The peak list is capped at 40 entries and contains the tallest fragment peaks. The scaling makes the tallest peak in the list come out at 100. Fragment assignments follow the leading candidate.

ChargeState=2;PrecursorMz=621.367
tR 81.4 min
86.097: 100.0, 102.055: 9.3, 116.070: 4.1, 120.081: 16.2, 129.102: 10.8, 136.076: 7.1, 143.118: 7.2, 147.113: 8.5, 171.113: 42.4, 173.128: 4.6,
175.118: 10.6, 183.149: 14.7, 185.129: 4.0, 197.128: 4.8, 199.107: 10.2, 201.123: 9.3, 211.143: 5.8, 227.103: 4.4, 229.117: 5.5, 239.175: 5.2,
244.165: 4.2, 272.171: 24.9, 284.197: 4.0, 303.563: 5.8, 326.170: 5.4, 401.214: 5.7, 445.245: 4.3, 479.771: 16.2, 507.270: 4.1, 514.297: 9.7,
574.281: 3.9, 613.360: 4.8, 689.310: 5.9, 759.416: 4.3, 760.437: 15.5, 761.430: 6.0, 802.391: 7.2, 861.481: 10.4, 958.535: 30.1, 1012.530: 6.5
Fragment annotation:
- L/I immonium, 86.097
- E immonium, 102.055
- F immonium, 120.081
- a2, 143.118
- b2, 171.113
- y1, 175.118
- LP-CO internal, 183.149
- AL internal, 185.129
- PT internal, 199.107
- LP internal, 211.143
- EP internal, 227.103
- y2, 272.171
- b3, 284.197
- y3, 401.214
- PTFV internal, 445.245
- y8++, 479.771
- y4, 514.297
- y5, 613.360
- y6, 760.437
- y7, 861.481
- y8, 958.535
Peptide matches:
1. VALPTFVLEPR, probability 0.99
Formula: C59H96N14O15 | Theoretical neutral mass: 1240.7180 Da | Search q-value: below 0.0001 | Protein: Oxysterol-binding protein (OSBPL5, A0AAA9TRB8) | Position in protein: 399-409

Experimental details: The sample material stems from Bos taurus. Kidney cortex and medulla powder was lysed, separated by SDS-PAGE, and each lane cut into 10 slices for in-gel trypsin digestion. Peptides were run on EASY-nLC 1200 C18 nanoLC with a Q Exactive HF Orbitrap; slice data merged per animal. Sample conditions: strain: German Holstein; material: kidney cortex and medulla; medium: total mixed ration, 15% crude protein. The sample was digested using trypsin. For these measurements the instrument was Q Exactive HF.